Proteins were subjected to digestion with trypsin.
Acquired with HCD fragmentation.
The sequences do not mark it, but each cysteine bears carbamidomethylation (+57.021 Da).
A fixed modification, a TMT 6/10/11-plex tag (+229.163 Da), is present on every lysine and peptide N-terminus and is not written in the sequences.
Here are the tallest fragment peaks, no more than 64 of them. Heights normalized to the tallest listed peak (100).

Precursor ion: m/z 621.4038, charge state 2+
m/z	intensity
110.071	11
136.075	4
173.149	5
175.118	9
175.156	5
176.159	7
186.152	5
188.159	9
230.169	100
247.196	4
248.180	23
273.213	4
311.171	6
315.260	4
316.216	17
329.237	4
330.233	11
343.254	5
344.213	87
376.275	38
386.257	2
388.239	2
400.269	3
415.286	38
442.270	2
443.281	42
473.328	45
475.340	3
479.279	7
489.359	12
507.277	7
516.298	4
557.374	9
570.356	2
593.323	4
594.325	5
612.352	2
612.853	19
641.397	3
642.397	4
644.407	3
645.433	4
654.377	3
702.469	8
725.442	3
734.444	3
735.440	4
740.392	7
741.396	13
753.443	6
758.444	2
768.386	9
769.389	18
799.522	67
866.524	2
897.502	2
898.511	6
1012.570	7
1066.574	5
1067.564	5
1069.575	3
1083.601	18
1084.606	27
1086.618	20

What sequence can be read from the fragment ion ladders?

Taking the precursor at m/z 621.4038 with its charge of 2+, we get a neutral mass of 1240.793 Da.

From a start of water plus a proton (19.018), the y ions read from the C-terminal end:
y1 376.275: +357.257 = K(+229.16)
y2 489.359: +113.084 = L/I
y ion 702.469: +213.110 = tentatively G + R, or N + V, order unknown
y ion 799.522: +97.053 = P
Taking the last y ion from MH+ leaves 442.28 = tentatively G + R, or N + V, after taking off the terminal +229.16, order unknown

b series read N-terminus first; origin at a proton (1.007):
b1 344.213: +343.206 = N with the terminal +229.16
b2 443.281: +99.068 = V
b ion 654.377: +211.096 = tentatively N + P, order unknown
b ion 753.443: +99.066 = V
b ion 866.524: +113.081 = L/I
Final b -> MH+ less water: 357.27 = K(+229.16)

Joining the ladders at b 654.377 and y 702.469: 114.04 = a gap consistent with N, or G + G

Result: NVP{114.04}VLK, incomplete where a mass is shown. Mass does not tell L from I, so L stands for either.

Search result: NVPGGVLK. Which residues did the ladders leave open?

The gap of 114.04 is GG, calculated 114.043.
Its calculated mass is 1240.791 Da, and the precursor gives 1240.793.

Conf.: very high
Peak annotations:
230.169 → tag ion
311.171 → internal VPGG
316.216 → a1
344.213 → b1
376.275 → y1
400.269 → y6++
415.286 → a2
443.281 → b2
489.359 → y2
654.377 → b5
702.469 → y5
735.440 → b6-H2O
753.443 → b6
799.522 → y6
866.524 → b7